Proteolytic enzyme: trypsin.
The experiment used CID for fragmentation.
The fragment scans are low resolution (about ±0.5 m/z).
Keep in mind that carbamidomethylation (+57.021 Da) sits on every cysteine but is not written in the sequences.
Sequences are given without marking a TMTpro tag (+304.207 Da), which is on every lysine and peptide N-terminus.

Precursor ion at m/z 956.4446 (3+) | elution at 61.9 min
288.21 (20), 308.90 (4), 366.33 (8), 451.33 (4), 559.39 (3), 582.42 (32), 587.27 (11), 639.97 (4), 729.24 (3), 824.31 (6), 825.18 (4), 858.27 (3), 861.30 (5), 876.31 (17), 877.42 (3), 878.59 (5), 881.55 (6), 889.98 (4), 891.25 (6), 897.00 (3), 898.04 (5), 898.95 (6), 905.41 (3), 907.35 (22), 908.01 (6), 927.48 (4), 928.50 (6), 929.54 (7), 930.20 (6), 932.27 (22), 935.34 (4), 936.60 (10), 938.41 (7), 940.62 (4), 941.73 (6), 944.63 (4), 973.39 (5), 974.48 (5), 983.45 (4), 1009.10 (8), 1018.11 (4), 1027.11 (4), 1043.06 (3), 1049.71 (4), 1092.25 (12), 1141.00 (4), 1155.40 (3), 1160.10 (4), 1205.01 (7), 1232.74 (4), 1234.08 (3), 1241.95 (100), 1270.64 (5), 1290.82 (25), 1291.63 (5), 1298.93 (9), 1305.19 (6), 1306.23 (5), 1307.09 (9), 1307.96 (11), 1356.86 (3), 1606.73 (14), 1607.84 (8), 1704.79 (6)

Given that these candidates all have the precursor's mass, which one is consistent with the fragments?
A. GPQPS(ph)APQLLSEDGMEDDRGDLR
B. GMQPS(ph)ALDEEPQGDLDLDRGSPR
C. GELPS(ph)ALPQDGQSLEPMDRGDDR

Chosen: A (GPQPS(ph)APQLLSEDGMEDDRGDLR).

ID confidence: confident, 99%
Fragment annotation: 288.21 [y2]; 308.90 [y5++]; 366.33 [y6++]; 559.39 [a3]; 582.42 [y10++]; 587.27 [b3]; 639.97 [y11++]; 881.55 [b14++]; 898.04 [b15-H3PO4++]; 905.41 [b6-NH3]; 973.39 [y17++]; 1009.10 [y18++]; 1049.71 [b8-H3PO4]; 1092.25 [y20-H3PO4++ or y19++]; 1141.00 [y20++]; 1241.95 [b21-H3PO4++]; 1290.82 [b21++]; 1606.73 [b13-H3PO4]; 1704.79 [b13]